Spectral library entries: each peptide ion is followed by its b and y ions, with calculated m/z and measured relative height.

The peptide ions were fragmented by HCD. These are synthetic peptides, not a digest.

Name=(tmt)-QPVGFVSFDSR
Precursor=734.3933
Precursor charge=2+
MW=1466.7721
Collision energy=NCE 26
175.119	7.0 (y_1)
262.151	100.0 (y_2)
358.229	80.0 (b_1)
377.178	1.0 (y_3)
455.282	2.0 (b_2)
554.350	7.0 (b_3)
555.783	1.0 (y_10^2)
611.278	3.0 (y_5)
611.371	4.0 (b_4)
710.347	2.0 (y_6)
758.440	8.0 (b_5)
857.508	8.0 (b_6)
914.437	6.0 (y_8)
944.540	4.0 (b_7)
1013.505	2.0 (y_9)
1110.558	69.0 (y_10)
1206.636	51.0 (b_9)
1293.668	3.0 (b_10)

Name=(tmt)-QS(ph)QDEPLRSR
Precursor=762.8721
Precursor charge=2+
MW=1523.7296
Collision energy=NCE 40
175.119	35.0 (y_1)
262.151	26.0 (y_2)
358.229	100.0 (b_1)
628.389	54.0 (y_5)
757.432	74.0 (y_6)

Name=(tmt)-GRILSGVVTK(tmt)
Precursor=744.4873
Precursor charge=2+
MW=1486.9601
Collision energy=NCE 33
376.276	100.0 (y_1)
443.293	38.0 (b_2)
477.323	48.0 (y_2)
506.329	9.0 (b_8^2)
576.392	25.0 (y_3)
601.395	9.0 (y_9^2)
669.461	9.0 (b_4)
732.482	16.0 (y_5)
819.514	19.0 (y_6)
912.583	10.0 (b_7)
932.598	13.0 (y_7)
1011.651	19.0 (b_8)
1045.682	29.0 (y_8)
1112.699	22.0 (b_9)

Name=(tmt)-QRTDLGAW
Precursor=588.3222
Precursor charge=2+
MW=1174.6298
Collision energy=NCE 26
205.097	40.0 (y_1)
276.134	11.0 (y_2)
333.156	3.0 (y_3)
358.229	3.0 (b_1)
365.706	100.0 (b_4^2)
422.248	10.0 (b_5^2)
446.240	3.0 (y_4)
450.759	14.0 (b_6^2)
486.277	53.0 (b_7^2)
514.330	3.0 (b_2)
730.405	6.0 (b_4)
818.416	2.0 (y_7)
843.489	3.0 (b_5)
971.547	13.0 (b_7)

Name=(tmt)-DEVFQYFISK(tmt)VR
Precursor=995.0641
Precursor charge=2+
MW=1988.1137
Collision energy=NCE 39
175.119	30.0 (y_1)
274.187	3.0 (y_2)
345.197	55.0 (b_1)
474.240	100.0 (b_2)
489.819	3.0 (y_6^2)
573.308	55.0 (b_3)
631.445	4.0 (y_3)
635.379	6.0 (y_8^2)
708.914	5.0 (y_9^2)
718.477	15.0 (y_4)
720.377	30.0 (b_4)
758.448	6.0 (y_10^2)
822.969	20.0 (y_11^2)
831.561	12.0 (y_5)
848.435	31.0 (b_5)
858.474	11.0 (b_10^2)
908.008	11.0 (b_11^2)
978.630	21.0 (y_6)
1011.498	16.0 (b_6)
1141.693	20.0 (y_7)
1158.567	13.0 (b_7)
1269.752	19.0 (y_8)
1271.651	5.0 (b_8)
1416.820	22.0 (y_9)
1515.889	6.0 (y_10)
1644.931	6.0 (y_11)

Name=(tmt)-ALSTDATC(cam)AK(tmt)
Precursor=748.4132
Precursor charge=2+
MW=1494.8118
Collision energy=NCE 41
301.207	100.0 (b_1)
376.276	51.0 (y_1)
414.291	65.0 (b_2)
447.313	29.0 (y_2)
501.323	34.0 (b_3)
607.344	43.0 (y_3)
708.391	14.0 (y_4)
717.398	82.0 (b_5)
779.428	46.0 (y_5)
788.435	32.0 (b_6)
889.483	31.0 (b_7)
995.503	12.0 (y_7)
1082.535	16.0 (y_8)
1195.619	13.0 (y_9)

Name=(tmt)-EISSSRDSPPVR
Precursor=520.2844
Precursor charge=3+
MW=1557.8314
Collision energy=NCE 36
175.119	100.0 (y_1)
234.650	10.0 (y_4^2)
359.213	18.0 (b_1)
371.240	10.0 (y_3)
413.730	3.0 (y_7^2)
445.251	13.0 (b_6^2)
457.246	5.0 (y_8^2)
468.293	34.0 (y_4)
472.297	15.0 (b_2)
500.762	4.0 (y_9^2)
502.764	42.0 (b_7^2)
546.280	74.0 (b_8^2)
555.325	47.0 (y_5)
559.329	16.0 (b_3)
594.807	8.0 (b_9^2)
600.820	12.0 (y_11^2)
643.333	24.0 (b_10^2)
646.361	16.0 (b_4)
670.352	22.0 (y_6)
692.867	38.0 (b_11^2)
733.393	8.0 (b_5)

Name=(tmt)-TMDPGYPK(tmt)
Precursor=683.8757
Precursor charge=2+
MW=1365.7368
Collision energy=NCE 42
331.218	36.0 (b_1)
376.276	19.0 (y_1)
462.258	16.0 (b_2)
473.328	100.0 (y_2)
577.285	79.0 (b_3)
636.392	6.0 (y_3)
674.338	2.0 (b_4)
693.413	4.0 (y_4)
731.360	10.0 (b_5)
790.466	29.0 (y_5)
894.423	4.0 (b_6)

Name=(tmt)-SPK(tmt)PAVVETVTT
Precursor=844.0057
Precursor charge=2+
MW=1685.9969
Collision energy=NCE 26
221.113	4.0 (y_2)
317.202	6.0 (b_1)
519.839	13.0 (b_6^2)
569.373	16.0 (b_7^2)
633.895	35.0 (b_8^2)
684.419	85.0 (b_9^2)
733.953	100.0 (b_10^2)
771.513	5.0 (b_3)
784.477	72.0 (b_11^2)
916.499	1.0 (y_9)
939.603	1.0 (b_5)
1038.671	3.0 (b_6)
1137.740	3.0 (b_7)
1266.782	3.0 (b_8)
1367.830	2.0 (b_9)
1370.809	3.0 (y_11)
1466.898	2.0 (b_10)

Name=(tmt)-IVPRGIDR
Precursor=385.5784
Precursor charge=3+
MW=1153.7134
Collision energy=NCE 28
175.119	100.0 (y_1)
290.146	11.0 (y_2)
343.254	85.0 (b_1)
348.242	26.0 (b_4^2)
357.206	20.0 (y_6^2)
376.753	10.0 (b_5^2)
403.230	6.0 (y_3)
406.741	20.0 (y_7^2)
433.295	10.0 (b_6^2)
442.323	84.0 (b_2)
460.251	62.0 (y_4)
490.808	86.0 (b_7^2)
713.405	2.0 (y_6)

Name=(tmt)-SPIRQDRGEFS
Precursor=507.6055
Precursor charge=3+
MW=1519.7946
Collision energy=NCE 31
106.050	37.9 (y_1)
253.118	32.8 (y_2)
317.202	17.2 (b_1)
342.224	43.1 (b_4^2)
406.253	12.1 (b_5^2)
463.766	100.0 (b_6^2)
497.739	1.7 (y_8^2)
527.339	12.1 (b_3)
541.817	5.2 (b_7^2)
595.283	31.0 (y_5)
602.807	12.1 (y_10^2)
634.849	3.4 (b_9^2)
710.310	8.6 (y_6)
838.369	13.8 (y_7)

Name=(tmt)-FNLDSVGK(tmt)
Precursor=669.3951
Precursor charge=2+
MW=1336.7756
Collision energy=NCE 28
376.276	11.0 (y_1)
377.239	32.0 (b_1)
433.297	40.0 (y_2)
491.282	20.0 (b_2)
532.366	11.0 (y_3)
604.366	17.0 (b_3)
619.398	100.0 (y_4)
719.393	91.0 (b_4)
734.425	27.0 (y_5)
806.425	13.0 (b_5)
847.509	13.0 (y_6)
905.493	17.0 (b_6)
961.552	28.0 (y_7)
962.514	14.0 (b_7)

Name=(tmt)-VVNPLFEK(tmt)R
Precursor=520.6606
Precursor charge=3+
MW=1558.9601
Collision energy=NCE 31
175.119	19.0 (y_1)
266.692	53.0 (y_2^2)
329.239	18.0 (b_1)
331.213	2.0 (y_3^2)
404.748	5.0 (y_4^2)
428.307	14.0 (b_2)
509.816	18.0 (y_6^2)
532.377	4.0 (y_2)
542.350	100.0 (b_3)
566.837	12.0 (y_7^2)
616.372	39.0 (y_8^2)
639.403	4.0 (b_4)
661.419	3.0 (y_3)
693.431	37.0 (b_8^2)
752.487	16.0 (b_5)
808.488	15.0 (y_4)
899.555	6.0 (b_6)
921.572	3.0 (y_5)
1018.625	9.0 (y_6)
1028.598	22.0 (b_7)
1132.668	4.0 (y_7)
1231.736	3.0 (y_8)

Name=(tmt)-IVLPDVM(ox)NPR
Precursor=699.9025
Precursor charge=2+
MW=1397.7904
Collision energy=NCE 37
175.119	8.0 (y_1)
272.172	32.0 (y_2)
343.254	96.0 (b_1)
386.215	10.0 (y_3)
422.703	1.0 (y_7^2)
442.323	100.0 (b_2)
555.407	99.0 (b_3)
632.318	18.0 (y_5)
652.460	1.0 (b_4)
747.345	1.0 (y_6)
767.486	73.0 (b_5)
844.398	14.0 (y_7)
866.555	17.0 (b_6)
957.482	5.0 (y_8)
1013.590	2.0 (b_7)
1056.551	9.0 (y_9)
1127.633	3.0 (b_8)
1224.686	1.0 (b_9)